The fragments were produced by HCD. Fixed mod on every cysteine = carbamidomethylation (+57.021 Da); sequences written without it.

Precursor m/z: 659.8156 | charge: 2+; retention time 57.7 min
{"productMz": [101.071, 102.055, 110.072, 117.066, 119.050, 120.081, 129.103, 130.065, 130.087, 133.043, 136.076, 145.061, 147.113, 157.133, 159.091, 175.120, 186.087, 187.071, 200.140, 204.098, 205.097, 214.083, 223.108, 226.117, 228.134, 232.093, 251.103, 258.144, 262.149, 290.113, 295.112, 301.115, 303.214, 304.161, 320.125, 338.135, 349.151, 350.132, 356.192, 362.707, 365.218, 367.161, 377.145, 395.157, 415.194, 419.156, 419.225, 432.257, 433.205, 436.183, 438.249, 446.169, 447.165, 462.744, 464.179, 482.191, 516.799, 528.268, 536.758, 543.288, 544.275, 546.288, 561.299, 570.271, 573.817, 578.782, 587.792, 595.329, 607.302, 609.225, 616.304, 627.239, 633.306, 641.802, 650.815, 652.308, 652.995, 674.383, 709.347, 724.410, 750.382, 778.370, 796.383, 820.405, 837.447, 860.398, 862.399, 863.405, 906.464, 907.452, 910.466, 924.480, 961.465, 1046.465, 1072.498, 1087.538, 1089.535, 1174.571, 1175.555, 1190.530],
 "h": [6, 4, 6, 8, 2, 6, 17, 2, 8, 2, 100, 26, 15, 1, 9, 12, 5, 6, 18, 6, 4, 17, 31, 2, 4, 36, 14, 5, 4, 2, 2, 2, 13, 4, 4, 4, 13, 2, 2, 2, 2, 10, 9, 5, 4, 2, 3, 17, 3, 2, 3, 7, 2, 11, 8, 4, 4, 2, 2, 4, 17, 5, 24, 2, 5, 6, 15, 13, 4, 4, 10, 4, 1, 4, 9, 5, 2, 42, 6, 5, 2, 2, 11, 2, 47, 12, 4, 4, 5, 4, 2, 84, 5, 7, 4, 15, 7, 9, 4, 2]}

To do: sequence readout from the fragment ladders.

The 2+ precursor ion, m/z 659.8156, has neutral mass 1317.617 Da.

The y-ion series, read from the C-terminus, with a start of 19.018 (water plus a proton):
y1 147.113: +128.095 = K
y2 303.214: +156.101 = R
y3 432.257: +129.043 = E
y4 561.299: +129.042 = E
y5 674.383: +113.084 = L/I
y6 837.447: +163.064 = Y
y7 924.480: +87.033 = S
y8 1087.538: +163.058 = Y
y9 1174.571: +87.033 = S
MH+ minus the last y ion: 144.05 = perhaps G + S (order unknown)

b series, read from the N-terminus, beginning at a proton (1.007):
b2 145.061: +144.054 = perhaps G + S (order unknown)
b3 232.093: +87.032 = S
b4 395.157: +163.064 = Y
b5 482.191: +87.034 = S

The steps fix {144.054}SYSYLEERK, where a mass stands for residues that they leave open. Leu and Ile weigh the same, so both are written L.

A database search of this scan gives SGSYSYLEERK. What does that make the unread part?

The gap of 144.054 is SG, calculated 144.053.
The whole peptide comes to 1317.620 Da, against 1317.617 measured.

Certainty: high, 99%
Assignments: immonium Y = 136.076, y7 = 924.480, y6 = 837.447, y5 = 674.383, b3 = 232.093, internal-SY-28 = 223.108, b2 = 145.061, y4 = 561.299, y1-18 = 129.103, y8^2 = 544.275, y3 = 432.257, b3-18 = 214.083, y8 = 1087.538, y9^2 = 587.792, y1 = 147.113, internal-SY = 251.103, y2 = 303.214, y7^2 = 462.744, y10^2 = 616.304, a4 = 367.161, precursor-18^2 = 650.815, y9 = 1174.571, b4-18 = 377.145, a2 = 117.066, b5-18 = 464.179, y1-17 = 130.087, a3 = 204.098, y9-18^2 = 578.782, y7-18 = 906.464, b4 = 395.157, internal-SYS = 338.135, y7-17 = 907.452, immonium E = 102.055, y4-18 = 543.288, y10-18^2 = 607.302, internal-SYS-18 = 320.125, internal-EER = 415.194, b6-18 = 627.239, b5 = 482.191, y6^2 = 419.225